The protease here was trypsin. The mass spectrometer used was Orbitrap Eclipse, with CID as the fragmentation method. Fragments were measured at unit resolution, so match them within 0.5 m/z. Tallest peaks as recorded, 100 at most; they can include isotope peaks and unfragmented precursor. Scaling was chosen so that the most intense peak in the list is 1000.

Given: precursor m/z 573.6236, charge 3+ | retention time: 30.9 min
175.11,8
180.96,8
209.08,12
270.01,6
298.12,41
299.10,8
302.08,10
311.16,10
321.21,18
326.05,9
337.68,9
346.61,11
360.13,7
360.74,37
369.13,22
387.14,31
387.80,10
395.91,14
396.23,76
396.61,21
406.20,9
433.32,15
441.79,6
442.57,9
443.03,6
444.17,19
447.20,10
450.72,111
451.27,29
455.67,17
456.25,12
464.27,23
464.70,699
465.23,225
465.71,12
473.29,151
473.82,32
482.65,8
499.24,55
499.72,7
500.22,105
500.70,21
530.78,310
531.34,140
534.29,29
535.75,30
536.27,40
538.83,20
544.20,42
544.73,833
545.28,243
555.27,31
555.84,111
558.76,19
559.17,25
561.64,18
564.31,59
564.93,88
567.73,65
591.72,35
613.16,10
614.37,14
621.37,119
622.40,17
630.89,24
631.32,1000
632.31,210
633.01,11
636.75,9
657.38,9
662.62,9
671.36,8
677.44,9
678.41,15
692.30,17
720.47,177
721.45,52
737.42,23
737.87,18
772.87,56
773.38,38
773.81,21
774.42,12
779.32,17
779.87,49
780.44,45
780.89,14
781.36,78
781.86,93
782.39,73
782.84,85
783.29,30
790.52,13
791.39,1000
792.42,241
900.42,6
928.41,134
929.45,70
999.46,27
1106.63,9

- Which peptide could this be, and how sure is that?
  (tmtpro)-TGTGVAHC(cam)PSSNAR
Probability correct: 99%

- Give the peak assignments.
  534.29 -> y5, 631.32 -> y6, 791.39 -> y7, 928.41 -> y8, 999.46 -> y9, 500.22 -> y9 2+, 564.31 -> b3, 621.37 -> b4, 720.47 -> b5, 544.73 -> b8 2+, 737.42 -> b12 2+, 772.87 -> b13 2+, 535.75 -> b8-H2O 2+, 464.70 -> y8 2+ or b7 2+, 622.40 -> b4 isotope, 632.31 -> y6 isotope, 721.45 -> b5 isotope, 792.42 -> y7 isotope, 929.45 -> y8 isotope

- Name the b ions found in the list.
  b3, b4, b5, b8, b12 and b13.

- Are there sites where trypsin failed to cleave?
  Zero missed sites.